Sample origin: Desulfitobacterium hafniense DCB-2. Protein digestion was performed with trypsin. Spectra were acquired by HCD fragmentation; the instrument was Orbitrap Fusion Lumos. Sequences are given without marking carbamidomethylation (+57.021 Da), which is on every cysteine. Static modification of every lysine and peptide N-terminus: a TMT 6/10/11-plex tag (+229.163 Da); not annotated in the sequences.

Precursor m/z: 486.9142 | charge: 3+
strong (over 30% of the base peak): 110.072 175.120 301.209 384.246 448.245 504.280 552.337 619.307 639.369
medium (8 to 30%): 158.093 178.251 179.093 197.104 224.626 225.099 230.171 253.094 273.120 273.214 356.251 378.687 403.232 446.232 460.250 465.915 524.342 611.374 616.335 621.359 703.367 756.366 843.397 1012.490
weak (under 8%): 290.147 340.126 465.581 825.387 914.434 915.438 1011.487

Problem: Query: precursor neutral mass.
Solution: From (m/z − 1.00728) × 3 we get 1457.721 Da.

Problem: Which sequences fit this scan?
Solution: AM(+15.99)PASHDTIDR (99%)

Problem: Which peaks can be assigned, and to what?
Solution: {"y1": 175.120, "y2": 290.147, "y3": 403.232, "y4": 504.280, "y5": 619.307, "y6": 756.366, "y6++": 378.687, "y7": 843.397, "y8": 914.434, "y9": 1011.487, "b1": 301.209, "b2": 448.245, "b4": 616.335, "b5": 703.367, "y1-NH3": 158.093, "y2-NH3": 273.120, "y7-H2O": 825.387, "b2-CH4SO": 384.246, "b4-CH4SO": 552.337, "b5-CH4SO": 639.369, "a1": 273.214, "p-CH4SO+++": 465.581, "SH-CO internal": 197.104, "SH internal": 225.099, "HD internal": 253.094, "SHD internal": 340.126, "Imm-H": 110.072, "whole tag": 230.171, "y8 iso1": 915.438}

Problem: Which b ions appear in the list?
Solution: b1, b2, b4 and b5.